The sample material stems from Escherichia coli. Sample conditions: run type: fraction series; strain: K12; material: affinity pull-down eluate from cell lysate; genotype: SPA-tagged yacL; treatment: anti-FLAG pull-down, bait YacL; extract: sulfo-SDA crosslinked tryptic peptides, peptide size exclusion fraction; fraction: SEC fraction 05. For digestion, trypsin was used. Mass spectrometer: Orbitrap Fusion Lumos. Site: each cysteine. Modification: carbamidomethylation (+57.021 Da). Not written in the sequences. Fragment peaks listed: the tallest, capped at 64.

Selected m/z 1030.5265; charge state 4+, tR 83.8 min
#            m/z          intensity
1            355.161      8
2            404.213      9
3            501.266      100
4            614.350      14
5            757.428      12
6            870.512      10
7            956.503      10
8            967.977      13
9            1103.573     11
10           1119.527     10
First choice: LLVM(ox)GGGIIGLEM(ox)GTVYHALGSQIDVVEMFDQVIPAADK
Certainty: long shot, 30%
Other contenders: LLVM(ox)GGGIIGLEMGTVYHALGSQIDVVEM(ox)FDQVIPAADK - long shot, 30%; something else - toss-up, 40%
The peaks do not settle the modification site.
Precursor neutral mass: 4118.077 Da
What each peak is, taking the likeliest candidate:
355.161  internal-PAAD
404.213  y4
501.266  y5
614.350  y6
757.428  b8
870.512  b9
956.503  y9
1103.573  y10